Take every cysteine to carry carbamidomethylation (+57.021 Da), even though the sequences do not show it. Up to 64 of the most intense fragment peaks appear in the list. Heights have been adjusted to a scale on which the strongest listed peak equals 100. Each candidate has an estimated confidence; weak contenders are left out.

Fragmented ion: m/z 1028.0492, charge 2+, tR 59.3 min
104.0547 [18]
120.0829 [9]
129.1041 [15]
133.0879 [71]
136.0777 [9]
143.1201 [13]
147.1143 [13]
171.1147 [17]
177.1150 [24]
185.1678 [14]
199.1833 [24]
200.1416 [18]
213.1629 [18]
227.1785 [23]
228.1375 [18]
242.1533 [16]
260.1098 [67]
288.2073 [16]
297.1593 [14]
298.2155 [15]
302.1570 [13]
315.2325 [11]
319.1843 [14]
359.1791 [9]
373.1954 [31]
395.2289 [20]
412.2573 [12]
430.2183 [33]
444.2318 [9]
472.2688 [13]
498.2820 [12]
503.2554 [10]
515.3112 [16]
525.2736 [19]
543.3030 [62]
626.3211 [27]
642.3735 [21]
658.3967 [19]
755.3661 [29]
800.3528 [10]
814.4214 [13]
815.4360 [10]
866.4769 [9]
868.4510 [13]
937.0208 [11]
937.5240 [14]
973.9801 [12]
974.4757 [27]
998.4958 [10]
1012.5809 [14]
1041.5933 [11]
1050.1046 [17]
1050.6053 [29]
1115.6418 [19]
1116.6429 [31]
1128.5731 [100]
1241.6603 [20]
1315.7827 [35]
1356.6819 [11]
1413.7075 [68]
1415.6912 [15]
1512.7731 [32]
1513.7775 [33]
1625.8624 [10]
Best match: AVMQLVGDIPYIETYQSK, low, 45% / AVMQLVGDLPYIETYQSK, low, 45%
What each peak is, assuming the first: 1128.57: y9 | 1413.71: y12 | 260.11: internal MQ | 543.30: b5 | 430.22: b4 | 1513.78: b14-17 | 1512.77: y13 | 373.20: internal MQL | 755.37: y6 | 626.32: y5 | 642.37: b6 | 1241.66: y10 | 525.27: y4 | 104.05: immonium M | 213.16: internal LV | 171.11: b2 | 242.15: internal QL | 515.31: a5 | 129.10: y1-18 | 185.17: internal LV-28 | 302.16: b3 | 143.12: a2 | 147.11: y1 | 868.45: y7 | 814.42: b8 | 1356.68: y11 | 1625.86: y14 | 503.26: internal PYIE | 359.18: internal VMQ | 136.08: immonium Y

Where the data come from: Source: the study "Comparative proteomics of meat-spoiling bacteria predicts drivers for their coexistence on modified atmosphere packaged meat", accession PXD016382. Recorded for this sample: material: bacterial cells; medium: meat simulation medium; time: exponential growth phase. The protease here was trypsin. Acquired on Q Exactive HF-X with HCD.